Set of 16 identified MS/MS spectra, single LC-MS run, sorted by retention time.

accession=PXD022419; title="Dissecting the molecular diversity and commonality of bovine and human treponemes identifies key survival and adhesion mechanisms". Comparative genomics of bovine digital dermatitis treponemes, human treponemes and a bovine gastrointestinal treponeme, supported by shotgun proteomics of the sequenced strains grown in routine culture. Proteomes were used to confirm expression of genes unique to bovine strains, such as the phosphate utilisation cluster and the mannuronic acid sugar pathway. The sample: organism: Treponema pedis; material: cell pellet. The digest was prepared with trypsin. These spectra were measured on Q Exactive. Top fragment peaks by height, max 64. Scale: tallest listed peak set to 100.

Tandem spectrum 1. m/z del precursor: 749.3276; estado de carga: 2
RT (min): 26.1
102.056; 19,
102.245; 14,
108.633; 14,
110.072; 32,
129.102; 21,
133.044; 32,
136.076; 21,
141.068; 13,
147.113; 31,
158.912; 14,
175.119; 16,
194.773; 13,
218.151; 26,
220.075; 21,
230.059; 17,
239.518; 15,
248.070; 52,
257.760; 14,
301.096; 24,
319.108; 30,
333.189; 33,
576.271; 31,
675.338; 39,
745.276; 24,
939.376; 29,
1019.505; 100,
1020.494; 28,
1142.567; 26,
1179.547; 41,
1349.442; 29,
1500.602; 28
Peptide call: C[+57.0215]SAC[+57.0215]GSSLVNEGTR, very strong
Calculated mass: 1496.6348 Da
Precursor mass error: +3.9 ppm
Share of listed intensity explained: 54%
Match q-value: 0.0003
Peak annotations: 1019.505 (y10), 248.070 (b2), 1179.547 (y11), 675.338 (y6), 333.189 (y3), 133.044 (a1), 576.271 (y5), 319.108 (b3), 301.096 (b3-H2O), 220.075 (a2), 102.056 (immonium E), 230.059 (b2-H2O), 175.119 (y1)

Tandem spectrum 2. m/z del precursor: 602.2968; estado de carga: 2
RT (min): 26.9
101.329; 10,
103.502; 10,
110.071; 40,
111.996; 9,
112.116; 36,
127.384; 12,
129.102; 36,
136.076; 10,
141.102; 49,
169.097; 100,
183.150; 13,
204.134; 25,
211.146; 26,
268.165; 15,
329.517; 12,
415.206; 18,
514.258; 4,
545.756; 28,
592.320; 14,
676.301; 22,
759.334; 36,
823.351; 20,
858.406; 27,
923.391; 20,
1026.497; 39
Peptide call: IPAVM[+15.9949]YDGHGK, very strong
Calculated mass: 1202.5754 Da
Precursor mass error: +3.0 ppm
Share of listed intensity explained: 40%
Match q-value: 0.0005
Peak annotations: 110.071 (immonium H), 129.102 (y1-H2O), 545.756 (y10²⁺), 211.146 (b2), 204.134 (y2), 676.301 (y6), 823.351 (y7), 415.206 (PAVM[+15.9949] internal), 268.165 (PAV internal), 183.150 (a2), 136.076 (immonium Y)

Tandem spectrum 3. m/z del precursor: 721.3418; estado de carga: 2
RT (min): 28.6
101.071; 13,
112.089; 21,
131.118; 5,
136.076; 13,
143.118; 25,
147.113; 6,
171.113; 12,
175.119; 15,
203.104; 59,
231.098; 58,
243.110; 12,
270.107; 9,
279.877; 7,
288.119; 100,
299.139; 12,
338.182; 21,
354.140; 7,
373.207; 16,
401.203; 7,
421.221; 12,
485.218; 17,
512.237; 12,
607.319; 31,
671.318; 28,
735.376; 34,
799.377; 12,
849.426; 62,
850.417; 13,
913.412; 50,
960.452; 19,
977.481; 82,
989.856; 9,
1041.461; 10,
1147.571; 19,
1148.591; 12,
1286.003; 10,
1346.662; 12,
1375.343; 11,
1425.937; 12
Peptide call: TEGLQNQSVM[+15.9949]YR, very strong
Calculated mass: 1440.6667 Da
Precursor mass error: +1.6 ppm
Share of listed intensity explained: 79%
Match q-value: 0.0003
Peak annotations: 288.119 (b3), 977.481 (y8-CH4SO), 849.426 (y7-CH4SO), 203.104 (a2), 231.098 (b2), 913.412 (y7), 735.376 (y6-CH4SO), 607.319 (y5-CH4SO), 671.318 (y5), 143.118 (GL-CO internal), 338.182 (y2), 485.218 (y3), 373.207 (a4), 175.119 (y1), 101.071 (immonium Q), 136.076 (immonium Y), 243.110 (QN internal), 171.113 (GL internal), 512.237 (b5-NH3), 799.377 (y6), 421.221 (y3-CH4SO), 270.107 (b3-H2O), 401.203 (b4)

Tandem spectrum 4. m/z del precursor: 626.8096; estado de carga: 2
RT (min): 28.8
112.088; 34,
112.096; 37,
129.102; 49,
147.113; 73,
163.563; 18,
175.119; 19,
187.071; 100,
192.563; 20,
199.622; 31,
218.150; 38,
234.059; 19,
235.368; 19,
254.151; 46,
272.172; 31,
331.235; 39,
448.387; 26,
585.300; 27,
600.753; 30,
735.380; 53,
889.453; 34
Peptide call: EGIAM[+15.9949]TSSEIAK, strong
Calculated mass: 1251.6017 Da
Precursor mass error: +2.4 ppm
Share of listed intensity explained: 40%
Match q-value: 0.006
Peak annotations: 187.071 (b2), 147.113 (y1), 129.102 (y1-H2O), 331.235 (y3), 218.150 (y2)

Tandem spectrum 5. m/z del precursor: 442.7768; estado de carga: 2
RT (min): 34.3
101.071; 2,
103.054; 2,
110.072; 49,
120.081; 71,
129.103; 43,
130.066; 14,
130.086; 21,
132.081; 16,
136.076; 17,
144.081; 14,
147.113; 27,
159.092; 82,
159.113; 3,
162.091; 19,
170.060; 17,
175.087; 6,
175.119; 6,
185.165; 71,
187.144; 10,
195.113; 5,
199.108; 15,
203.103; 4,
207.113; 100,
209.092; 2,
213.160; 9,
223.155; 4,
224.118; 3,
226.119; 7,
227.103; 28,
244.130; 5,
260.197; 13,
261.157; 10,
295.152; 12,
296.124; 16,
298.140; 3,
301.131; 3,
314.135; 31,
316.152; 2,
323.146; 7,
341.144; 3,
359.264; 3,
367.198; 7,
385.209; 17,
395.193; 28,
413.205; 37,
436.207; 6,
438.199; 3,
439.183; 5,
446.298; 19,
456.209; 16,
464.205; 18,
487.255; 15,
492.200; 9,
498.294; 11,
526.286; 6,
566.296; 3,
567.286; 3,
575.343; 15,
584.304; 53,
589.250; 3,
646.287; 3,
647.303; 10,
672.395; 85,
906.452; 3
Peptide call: VLPESVIK, very strong
Calculated mass: 883.5379 Da
Precursor mass error: +1.3 ppm
Share of listed intensity explained: 36%
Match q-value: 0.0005
Peak annotations: 672.395 (y6), 185.165 (a2), 129.103 (y1-H2O), 413.205 (PESV internal), 314.135 (PES internal), 147.113 (y1), 130.086 (y1-NH3), 446.298 (y4), 296.124 (PES-H2O internal), 575.343 (y5), 260.197 (y2), 498.294 (a5), 213.160 (b2), 526.286 (b5), 359.264 (y3), 298.140 (ESV-H2O internal), 316.152 (ESV internal)

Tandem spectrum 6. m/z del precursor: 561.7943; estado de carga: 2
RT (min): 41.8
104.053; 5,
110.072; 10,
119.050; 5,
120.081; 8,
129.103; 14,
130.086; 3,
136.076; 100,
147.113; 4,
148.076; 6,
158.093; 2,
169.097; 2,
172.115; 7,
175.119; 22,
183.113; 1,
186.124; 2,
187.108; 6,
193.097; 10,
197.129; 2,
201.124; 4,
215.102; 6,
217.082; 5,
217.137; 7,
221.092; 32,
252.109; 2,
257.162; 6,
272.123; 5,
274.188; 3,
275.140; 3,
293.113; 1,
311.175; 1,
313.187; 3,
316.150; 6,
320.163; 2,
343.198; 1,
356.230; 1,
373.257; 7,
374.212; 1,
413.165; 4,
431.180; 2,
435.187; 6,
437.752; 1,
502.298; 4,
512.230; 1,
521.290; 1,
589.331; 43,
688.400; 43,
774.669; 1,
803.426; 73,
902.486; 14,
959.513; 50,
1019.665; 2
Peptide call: YGVDVSEVVR, very strong
Calculated mass: 1121.5717 Da
Precursor mass error: +2.1 ppm
Share of listed intensity explained: 82%
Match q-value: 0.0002
Peak annotations: 136.076 (immonium Y), 803.426 (y7), 959.513 (y9), 688.400 (y6), 589.331 (y5), 221.092 (b2), 175.119 (y1), 902.486 (y8), 193.097 (a2), 373.257 (y3), 257.162 (y2-NH3), 215.102 (VD internal), 187.108 (VS internal), 316.150 (VSE internal), 435.187 (b4), 217.082 (SE internal), 272.123 (GVD internal), 502.298 (y4), 274.188 (y2), 431.180 (DVSE internal), 320.163 (b3), 158.093 (y1-NH3), 169.097 (VS-H2O internal), 356.230 (y3-NH3)

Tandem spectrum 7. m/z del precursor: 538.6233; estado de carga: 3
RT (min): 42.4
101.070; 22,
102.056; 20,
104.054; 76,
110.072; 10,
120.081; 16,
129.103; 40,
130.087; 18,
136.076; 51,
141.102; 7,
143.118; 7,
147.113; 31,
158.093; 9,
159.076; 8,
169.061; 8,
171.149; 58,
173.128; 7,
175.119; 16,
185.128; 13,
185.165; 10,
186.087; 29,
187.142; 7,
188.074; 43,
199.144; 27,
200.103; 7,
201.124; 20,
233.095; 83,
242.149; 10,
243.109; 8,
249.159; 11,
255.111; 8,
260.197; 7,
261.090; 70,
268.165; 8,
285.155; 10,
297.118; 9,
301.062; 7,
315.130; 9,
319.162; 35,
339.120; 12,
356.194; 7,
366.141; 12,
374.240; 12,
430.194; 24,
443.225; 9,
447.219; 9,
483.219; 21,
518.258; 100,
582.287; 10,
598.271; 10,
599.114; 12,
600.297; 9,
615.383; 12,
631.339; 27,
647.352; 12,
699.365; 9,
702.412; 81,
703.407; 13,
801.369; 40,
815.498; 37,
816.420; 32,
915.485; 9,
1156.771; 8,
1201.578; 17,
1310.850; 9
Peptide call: VVEGQSVVNAIAQGDK, very strong
Calculated mass: 1612.8420 Da
Precursor mass error: +3.7 ppm
Share of listed intensity explained: 37%
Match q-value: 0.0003
Peak annotations: 518.258 (y5), 171.149 (a2), 129.103 (y1-H2O), 319.162 (y3), 816.420 (y8), 147.113 (y1), 631.339 (y6), 199.144 (b2), 430.194 (y4-NH3), 101.070 (immonium Q), 102.056 (immonium E), 130.087 (y1-NH3), 285.155 (VNA internal), 582.287 (b6-H2O), 297.118 (EGQ-H2O internal), 447.219 (y4), 600.297 (b6), 315.130 (EGQ internal), 915.485 (y9), 699.365 (b7)

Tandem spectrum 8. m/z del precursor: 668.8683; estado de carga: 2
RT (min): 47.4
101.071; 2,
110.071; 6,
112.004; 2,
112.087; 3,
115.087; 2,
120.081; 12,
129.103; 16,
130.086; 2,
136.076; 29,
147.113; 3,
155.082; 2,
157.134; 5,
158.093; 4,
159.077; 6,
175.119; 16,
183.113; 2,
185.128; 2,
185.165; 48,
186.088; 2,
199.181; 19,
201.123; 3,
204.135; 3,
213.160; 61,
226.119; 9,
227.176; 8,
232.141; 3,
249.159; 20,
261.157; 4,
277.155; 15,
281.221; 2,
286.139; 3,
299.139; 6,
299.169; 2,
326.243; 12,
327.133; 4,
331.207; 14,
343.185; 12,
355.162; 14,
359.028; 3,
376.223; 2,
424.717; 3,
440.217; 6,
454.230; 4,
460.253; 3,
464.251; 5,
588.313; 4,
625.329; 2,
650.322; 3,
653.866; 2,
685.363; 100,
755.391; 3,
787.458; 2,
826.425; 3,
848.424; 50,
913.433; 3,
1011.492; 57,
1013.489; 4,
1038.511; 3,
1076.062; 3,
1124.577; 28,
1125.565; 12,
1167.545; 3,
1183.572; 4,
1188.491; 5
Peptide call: LVIYYPQEVGR, very strong
Calculated mass: 1335.7187 Da
Precursor mass error: +2.5 ppm
Share of listed intensity explained: 76%
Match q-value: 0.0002
Peak annotations: 685.363 (y6), 213.160 (b2), 1011.492 (y8), 848.424 (y7), 185.165 (a2), 136.076 (immonium Y), 1124.577 (y9), 249.159 (IY-CO internal), 175.119 (y1), 277.155 (IY internal), 355.162 (PQE internal), 331.207 (y3), 343.185 (y6²⁺), 326.243 (b3), 226.119 (PQ internal), 299.139 (YY-CO internal), 440.217 (IYY internal), 588.313 (y5), 158.093 (y1-NH3), 454.230 (PQEV internal), 327.133 (YY internal), 286.139 (EVG internal), 232.141 (y2), 460.253 (y4), 424.717 (y7²⁺), 112.087 (immonium R-NH3), 101.071 (immonium Q), 376.223 (VIY internal)

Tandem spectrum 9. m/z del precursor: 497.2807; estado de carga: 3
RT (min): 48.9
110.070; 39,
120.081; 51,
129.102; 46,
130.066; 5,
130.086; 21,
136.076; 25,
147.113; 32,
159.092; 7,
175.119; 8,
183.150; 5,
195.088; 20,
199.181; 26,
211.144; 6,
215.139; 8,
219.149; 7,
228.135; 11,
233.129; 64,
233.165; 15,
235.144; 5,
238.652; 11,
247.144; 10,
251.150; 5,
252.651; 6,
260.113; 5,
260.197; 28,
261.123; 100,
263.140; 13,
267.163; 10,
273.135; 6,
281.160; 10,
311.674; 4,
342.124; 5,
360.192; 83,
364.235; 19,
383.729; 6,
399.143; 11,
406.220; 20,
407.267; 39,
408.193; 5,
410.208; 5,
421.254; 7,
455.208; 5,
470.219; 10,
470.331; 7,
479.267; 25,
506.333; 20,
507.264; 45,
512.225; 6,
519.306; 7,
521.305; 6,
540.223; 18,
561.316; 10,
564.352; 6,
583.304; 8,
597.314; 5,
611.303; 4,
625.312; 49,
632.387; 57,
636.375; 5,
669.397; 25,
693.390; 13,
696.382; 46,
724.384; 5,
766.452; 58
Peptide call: IIHGM[+15.9949]GVPYVFIK, very strong
Calculated mass: 1488.8163 Da
Precursor mass error: +2.7 ppm
Share of listed intensity explained: 57%
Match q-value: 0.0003
Peak annotations: 360.192 (VPY internal), 766.452 (y6), 120.081 (immonium F), 625.312 (b6), 129.102 (y1-H2O), 696.382 (a7), 507.264 (PYVF internal), 110.070 (immonium H), 407.267 (y3), 147.113 (y1), 260.197 (y2), 199.181 (a2), 136.076 (immonium Y), 669.397 (y5), 130.086 (y1-NH3), 506.333 (y4), 364.235 (b3), 399.143 (HGM[+15.9949]G internal), 561.316 (b6-CH4SO), 421.254 (b4), 383.729 (y6²⁺), 724.384 (b7), 597.314 (a6), 342.124 (HGM[+15.9949] internal), 455.208 (IHGM[+15.9949] internal), 410.208 (YVF internal)

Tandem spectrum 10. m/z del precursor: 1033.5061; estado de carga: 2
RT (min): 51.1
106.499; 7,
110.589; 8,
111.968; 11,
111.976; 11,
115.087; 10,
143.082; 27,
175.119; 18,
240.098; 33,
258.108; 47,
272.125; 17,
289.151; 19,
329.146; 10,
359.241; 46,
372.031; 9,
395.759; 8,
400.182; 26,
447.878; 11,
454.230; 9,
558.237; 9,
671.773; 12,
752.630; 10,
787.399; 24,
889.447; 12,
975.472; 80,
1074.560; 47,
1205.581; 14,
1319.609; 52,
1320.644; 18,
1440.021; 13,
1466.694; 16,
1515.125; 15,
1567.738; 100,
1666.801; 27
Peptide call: AAEQVTFNMVSTGAANDLAR, very strong
Calculated mass: 2064.9899 Da
Precursor mass error: +3.8 ppm
Share of listed intensity explained: 78%
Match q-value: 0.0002
Peak annotations: 1567.738 (y15), 975.472 (y10), 1319.609 (b13-NH3), 258.108 (EQ internal), 1074.560 (y11), 359.241 (y3), 240.098 (EQ-H2O internal), 143.082 (b2), 1666.801 (y16), 400.182 (b4), 787.399 (y8), 175.119 (y1), 272.125 (b3), 1466.694 (y14), 1205.581 (y12), 889.447 (y17-NH3²⁺), 115.087 (a2), 329.146 (AEQ internal)

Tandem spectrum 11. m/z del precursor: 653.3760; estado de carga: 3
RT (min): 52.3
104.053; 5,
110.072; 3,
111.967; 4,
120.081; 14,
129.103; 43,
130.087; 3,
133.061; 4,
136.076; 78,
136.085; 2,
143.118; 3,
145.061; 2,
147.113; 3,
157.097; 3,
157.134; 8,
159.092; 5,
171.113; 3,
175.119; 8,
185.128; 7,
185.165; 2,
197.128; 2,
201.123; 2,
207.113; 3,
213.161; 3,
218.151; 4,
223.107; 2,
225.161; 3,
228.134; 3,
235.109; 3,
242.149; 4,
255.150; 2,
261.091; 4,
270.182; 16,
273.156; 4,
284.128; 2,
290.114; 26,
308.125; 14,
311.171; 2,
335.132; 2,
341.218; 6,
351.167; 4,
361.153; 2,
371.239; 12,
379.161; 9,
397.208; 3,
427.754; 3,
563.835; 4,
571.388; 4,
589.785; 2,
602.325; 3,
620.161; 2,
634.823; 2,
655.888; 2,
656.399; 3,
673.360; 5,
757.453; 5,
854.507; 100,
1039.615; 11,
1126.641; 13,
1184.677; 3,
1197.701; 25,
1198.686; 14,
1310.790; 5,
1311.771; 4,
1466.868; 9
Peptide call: GSYAIGVIASGKPGELIAVR, very strong
Calculated mass: 1957.0997 Da
Precursor mass error: +3.3 ppm
Share of listed intensity explained: 78%
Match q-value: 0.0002
Peak annotations: 854.507 (y8), 136.076 (immonium Y), 129.103 (GV-CO internal), 290.114 (b3-H2O), 1197.701 (y12), 270.182 (IGV internal), 308.125 (b3), 1126.641 (y11), 1039.615 (y10), 1466.868 (y15), 379.161 (b4), 175.119 (y1), 157.134 (AI-CO internal), 185.128 (AI internal), 341.218 (AIGV internal), 1310.790 (y13), 757.453 (y7), 563.835 (y11²⁺), 571.388 (y5), 273.156 (SGK internal), 351.167 (a4), 242.149 (AIG internal), 213.161 (VI internal), 143.118 (IG-CO internal), 171.113 (IG internal), 397.208 (PGEL internal), 157.097 (GV internal), 207.113 (YA-CO internal), 235.109 (YA internal), 427.754 (y8²⁺), 145.061 (b2), 361.153 (b4-H2O), 655.888 (y13²⁺), 185.165 (VI-CO internal)

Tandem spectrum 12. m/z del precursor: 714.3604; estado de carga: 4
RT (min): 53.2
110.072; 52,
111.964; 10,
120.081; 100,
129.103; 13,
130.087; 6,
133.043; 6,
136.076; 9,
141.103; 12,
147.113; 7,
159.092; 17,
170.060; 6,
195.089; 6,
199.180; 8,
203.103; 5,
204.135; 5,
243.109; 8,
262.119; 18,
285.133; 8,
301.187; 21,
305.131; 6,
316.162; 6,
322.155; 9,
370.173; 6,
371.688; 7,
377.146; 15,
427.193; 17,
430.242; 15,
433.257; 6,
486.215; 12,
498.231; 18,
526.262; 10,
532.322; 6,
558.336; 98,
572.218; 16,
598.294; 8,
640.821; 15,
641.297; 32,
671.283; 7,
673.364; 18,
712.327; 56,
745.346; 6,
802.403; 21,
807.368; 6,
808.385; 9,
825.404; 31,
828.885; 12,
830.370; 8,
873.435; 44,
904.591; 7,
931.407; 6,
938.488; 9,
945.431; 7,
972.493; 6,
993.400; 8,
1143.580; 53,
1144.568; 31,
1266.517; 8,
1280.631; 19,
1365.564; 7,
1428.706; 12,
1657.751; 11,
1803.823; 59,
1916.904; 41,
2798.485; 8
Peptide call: APSNQVDILLFNDFHGNVAEDTRPGK, very strong
Calculated mass: 2853.4046 Da
Precursor mass error: +2.8 ppm
Share of listed intensity explained: 72%
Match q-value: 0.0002
Peak annotations: 120.081 (immonium F), 558.336 (y5), 1803.823 (y16), 712.327 (b7), 1143.580 (y11), 110.072 (immonium H), 873.435 (y8), 1916.904 (y17), 825.404 (b8), 301.187 (y3), 802.403 (y7), 1280.631 (y12), 498.231 (b5), 673.364 (y6), 262.119 (FN internal), 427.193 (PSNQ internal), 377.146 (FND internal), 640.821 (y12²⁺), 129.103 (y1-H2O), 141.103 (a2), 828.885 (y15²⁺), 526.262 (PSNQV internal), 938.488 (b9), 808.385 (b8-NH3), 285.133 (FH internal), 243.109 (NQ internal), 147.113 (y1), 370.173 (b4), 972.493 (y9), 130.087 (y1-NH3), 195.089 (HG internal), 204.135 (y2)

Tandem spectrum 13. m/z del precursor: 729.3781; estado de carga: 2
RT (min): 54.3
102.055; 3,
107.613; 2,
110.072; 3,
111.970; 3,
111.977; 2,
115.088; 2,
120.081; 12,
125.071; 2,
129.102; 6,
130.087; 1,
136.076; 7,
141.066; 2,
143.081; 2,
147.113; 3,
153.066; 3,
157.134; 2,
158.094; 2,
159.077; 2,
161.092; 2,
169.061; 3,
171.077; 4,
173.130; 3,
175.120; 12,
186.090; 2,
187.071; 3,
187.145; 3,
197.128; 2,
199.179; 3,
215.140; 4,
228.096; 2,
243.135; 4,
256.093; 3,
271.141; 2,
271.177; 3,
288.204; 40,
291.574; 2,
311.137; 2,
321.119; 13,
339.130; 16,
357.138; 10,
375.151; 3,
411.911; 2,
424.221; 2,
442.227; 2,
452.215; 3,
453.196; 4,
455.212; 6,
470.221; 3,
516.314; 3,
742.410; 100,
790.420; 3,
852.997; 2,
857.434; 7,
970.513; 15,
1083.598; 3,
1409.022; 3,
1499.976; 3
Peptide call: EGSTILDPELDLR, very strong
Calculated mass: 1456.7409 Da
Precursor mass error: +0.5 ppm
Share of listed intensity explained: 65%
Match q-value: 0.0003
Peak annotations: 742.410 (y6), 288.204 (y2), 970.513 (y8), 175.120 (y1), 357.138 (b4-H2O), 857.434 (y7), 455.212 (LDPE internal), 243.135 (EL internal), 215.140 (TI internal), 187.145 (TI-CO internal), 516.314 (y4), 187.071 (b2), 169.061 (b2-H2O), 470.221 (b5-H2O), 1083.598 (y9), 375.151 (b4), 271.177 (y2-NH3), 256.093 (b3-H2O), 102.055 (a1), 197.128 (TI-H2O internal), 159.077 (a2), 158.094 (y1-NH3)

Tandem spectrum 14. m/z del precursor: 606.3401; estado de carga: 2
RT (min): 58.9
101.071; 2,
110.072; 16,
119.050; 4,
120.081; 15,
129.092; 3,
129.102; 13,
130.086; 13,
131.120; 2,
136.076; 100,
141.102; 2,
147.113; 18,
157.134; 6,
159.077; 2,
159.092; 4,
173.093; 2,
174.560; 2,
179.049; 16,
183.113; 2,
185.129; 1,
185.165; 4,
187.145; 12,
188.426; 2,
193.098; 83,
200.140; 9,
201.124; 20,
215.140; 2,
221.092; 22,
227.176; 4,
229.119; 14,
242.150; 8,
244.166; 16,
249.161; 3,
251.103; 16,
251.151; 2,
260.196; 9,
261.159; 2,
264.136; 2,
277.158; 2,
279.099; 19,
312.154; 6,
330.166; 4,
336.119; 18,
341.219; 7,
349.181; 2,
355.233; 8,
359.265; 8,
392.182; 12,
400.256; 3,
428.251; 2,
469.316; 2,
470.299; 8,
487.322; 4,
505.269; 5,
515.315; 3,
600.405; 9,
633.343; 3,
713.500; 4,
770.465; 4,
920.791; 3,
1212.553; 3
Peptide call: GYDYLIQVLK, very strong
Calculated mass: 1210.6598 Da
Precursor mass error: +4.8 ppm
Share of listed intensity explained: 65%
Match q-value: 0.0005
Peak annotations: 136.076 (immonium Y), 193.098 (a2), 221.092 (b2), 279.099 (YD internal), 147.113 (y1), 336.119 (b3), 251.103 (YD-CO internal), 129.102 (y1-H2O), 130.086 (y1-NH3), 392.182 (DYL internal), 260.196 (y2), 600.405 (y5), 355.233 (LIQ internal), 242.150 (IQ internal), 470.299 (y4-NH3), 359.265 (y3), 341.219 (IQV internal), 505.269 (DYLI internal), 487.322 (y4), 227.176 (LI internal), 101.071 (immonium Q), 469.316 (y4-H2O)

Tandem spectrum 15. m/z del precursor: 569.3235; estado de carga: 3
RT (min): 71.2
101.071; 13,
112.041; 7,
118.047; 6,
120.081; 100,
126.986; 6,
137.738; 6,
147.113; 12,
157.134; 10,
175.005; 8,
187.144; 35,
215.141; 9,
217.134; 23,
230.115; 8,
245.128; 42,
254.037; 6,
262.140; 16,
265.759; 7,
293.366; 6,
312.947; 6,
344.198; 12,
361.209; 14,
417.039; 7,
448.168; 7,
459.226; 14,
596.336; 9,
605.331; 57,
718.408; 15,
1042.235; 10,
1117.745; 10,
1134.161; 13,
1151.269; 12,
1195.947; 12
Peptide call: TLTQGLQFVIPFVDK, strong
Calculated mass: 1704.9451 Da
Precursor mass error: +2.1 ppm
Share of listed intensity explained: 73%
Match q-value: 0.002
Peak annotations: 120.081 (immonium F), 605.331 (y5), 245.128 (PF internal), 187.144 (a2), 217.134 (PF-CO internal), 262.140 (y2), 718.408 (y6), 459.226 (PFVD internal), 361.209 (y3), 101.071 (immonium Q), 147.113 (y1), 344.198 (PFV internal), 215.141 (b2), 596.336 (b6-H2O), 230.115 (TQ internal)

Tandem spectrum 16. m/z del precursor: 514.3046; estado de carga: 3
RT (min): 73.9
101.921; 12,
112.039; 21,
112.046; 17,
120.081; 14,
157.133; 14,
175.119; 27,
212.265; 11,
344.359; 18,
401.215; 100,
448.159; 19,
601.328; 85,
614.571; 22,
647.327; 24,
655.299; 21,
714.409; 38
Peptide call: LAELLSSLLSIPER, strong
Calculated mass: 1539.8872 Da
Precursor mass error: +3.1 ppm
Share of listed intensity explained: 60%
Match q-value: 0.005
Peak annotations: 401.215 (y3), 601.328 (y5), 714.409 (b7), 175.119 (y1), 157.133 (a2)